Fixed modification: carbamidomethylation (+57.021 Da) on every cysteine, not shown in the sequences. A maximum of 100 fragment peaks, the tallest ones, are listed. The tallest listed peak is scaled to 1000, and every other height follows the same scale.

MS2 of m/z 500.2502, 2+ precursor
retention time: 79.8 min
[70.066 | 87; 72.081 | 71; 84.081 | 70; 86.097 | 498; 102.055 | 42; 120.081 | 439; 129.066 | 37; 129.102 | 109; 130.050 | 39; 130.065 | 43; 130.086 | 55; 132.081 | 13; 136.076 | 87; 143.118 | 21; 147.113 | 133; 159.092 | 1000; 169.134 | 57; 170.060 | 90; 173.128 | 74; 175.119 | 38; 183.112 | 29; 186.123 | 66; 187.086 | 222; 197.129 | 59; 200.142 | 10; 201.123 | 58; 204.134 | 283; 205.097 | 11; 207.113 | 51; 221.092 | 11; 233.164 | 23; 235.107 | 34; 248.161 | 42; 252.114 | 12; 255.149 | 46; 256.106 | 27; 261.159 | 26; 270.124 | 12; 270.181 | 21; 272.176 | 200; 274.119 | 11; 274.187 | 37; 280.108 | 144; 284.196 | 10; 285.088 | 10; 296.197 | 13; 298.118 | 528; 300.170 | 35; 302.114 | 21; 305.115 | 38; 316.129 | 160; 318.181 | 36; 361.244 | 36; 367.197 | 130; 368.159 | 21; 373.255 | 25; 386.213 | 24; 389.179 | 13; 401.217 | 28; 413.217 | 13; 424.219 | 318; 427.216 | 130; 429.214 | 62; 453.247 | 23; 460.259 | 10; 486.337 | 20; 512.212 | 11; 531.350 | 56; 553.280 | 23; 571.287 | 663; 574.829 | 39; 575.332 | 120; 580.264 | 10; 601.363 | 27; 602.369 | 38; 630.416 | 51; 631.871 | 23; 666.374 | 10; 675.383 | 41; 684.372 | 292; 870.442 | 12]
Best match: [Acetyl]-SWIFGYGK, 0.99
Chemical formula: C50H66N10O12; Precursor error: -0.3 ppm; Intensity explained: 73%; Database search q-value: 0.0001; Source protein: AAA+ ATPase domain-containing protein (PSYICH_LOCUS5136, A0A9P0CT69); Taxon: Psylliodes chrysocephalus
Ion assignments:
84.081 → imm(K-17)
86.097 → imm(L/I)
102.055 → a1
120.081 → imm(F)
129.102 → y1-18
130.050 → b1
130.086 → y1-17
136.076 → imm(Y)
147.113 → y1
159.092 → imm(W)
186.123 → y2-18
204.134 → y2
205.097 → internal-FG
221.092 → internal-GY
233.164 → internal-IF-28
261.159 → internal-IF
272.176 → internal-WI-28
298.118 → b2-18
300.170 → internal-WI
316.129 → b2
318.181 → internal-IFG
367.197 → y3
368.159 → internal-FGY
401.217 → a3
424.219 → y4
427.216 → y7-17^2
429.214 → b3
571.287 → y5
684.372 → y6

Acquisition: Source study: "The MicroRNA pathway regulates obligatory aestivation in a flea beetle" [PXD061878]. Origin (species): Psylliodes chrysocephalus. Digestion of the proteins employed trypsin. These are HCD spectra acquired on Q Exactive.